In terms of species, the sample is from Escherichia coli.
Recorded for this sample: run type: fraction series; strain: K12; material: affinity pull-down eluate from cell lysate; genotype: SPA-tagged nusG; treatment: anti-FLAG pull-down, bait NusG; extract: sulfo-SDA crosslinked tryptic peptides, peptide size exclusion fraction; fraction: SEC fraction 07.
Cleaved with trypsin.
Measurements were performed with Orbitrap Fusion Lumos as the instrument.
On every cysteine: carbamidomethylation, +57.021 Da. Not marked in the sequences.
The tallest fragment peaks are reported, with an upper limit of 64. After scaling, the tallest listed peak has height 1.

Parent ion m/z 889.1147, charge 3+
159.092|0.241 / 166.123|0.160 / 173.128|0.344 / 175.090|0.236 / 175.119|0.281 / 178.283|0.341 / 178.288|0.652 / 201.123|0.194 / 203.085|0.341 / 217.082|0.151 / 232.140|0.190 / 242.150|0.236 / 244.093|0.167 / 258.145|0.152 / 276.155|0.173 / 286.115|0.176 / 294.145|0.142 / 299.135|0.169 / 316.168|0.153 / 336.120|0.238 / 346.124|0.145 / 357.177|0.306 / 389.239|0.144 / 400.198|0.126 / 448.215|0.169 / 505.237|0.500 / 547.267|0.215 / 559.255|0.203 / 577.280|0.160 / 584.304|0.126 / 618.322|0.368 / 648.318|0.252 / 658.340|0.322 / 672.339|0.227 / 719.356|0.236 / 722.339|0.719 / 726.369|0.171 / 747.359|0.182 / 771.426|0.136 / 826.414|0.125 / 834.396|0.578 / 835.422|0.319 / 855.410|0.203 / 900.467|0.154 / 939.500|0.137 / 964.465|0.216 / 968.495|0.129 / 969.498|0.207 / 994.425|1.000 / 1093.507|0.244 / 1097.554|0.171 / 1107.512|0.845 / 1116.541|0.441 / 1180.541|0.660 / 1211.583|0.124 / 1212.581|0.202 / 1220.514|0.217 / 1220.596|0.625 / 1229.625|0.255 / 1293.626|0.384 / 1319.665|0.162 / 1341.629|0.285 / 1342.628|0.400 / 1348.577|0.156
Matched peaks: 722.339 = y(6), 1180.541 = y(10), 1116.541 = y(10)-64, 1293.626 = y(11), 203.085 = b(2), 658.340 = y(6)-64, 835.422 = y(7), 357.177 = LQD internal, 1229.625 = y(11)-64, 1093.507 = y(9), 175.090 = a(2), 672.339 = b(6), 964.465 = y(8), 559.255 = b(5), 276.155 = y(2), 900.467 = y(8)-64, 316.168 = b(3), 258.145 = y(2)-18, 346.124 = SEE internal, 389.239 = y(3), 939.500 = b(9)-18, 771.426 = y(7)-64, 826.414 = b(8)-18
Sequences that fit: {"AMLQDIATLTGGTVISEEIGM[Oxidation]ELEK": "secure, 99%"}
Modifications: oxidation on M21 | Chemical formula: C113H193N27O42S2 | Monoisotopic mass: 2664.3238 Da | Precursor mass error: -0.6 ppm | Backbone bonds with an ion: 12 of 24 | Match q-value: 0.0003 | Protein: Chaperonin GroEL (groEL, P0A6F7) | Precursor neutral mass: 2664.322 Da | Order taken from the database: A1-M2, Q4-D5, A7-V14, G20-E22, E24-K25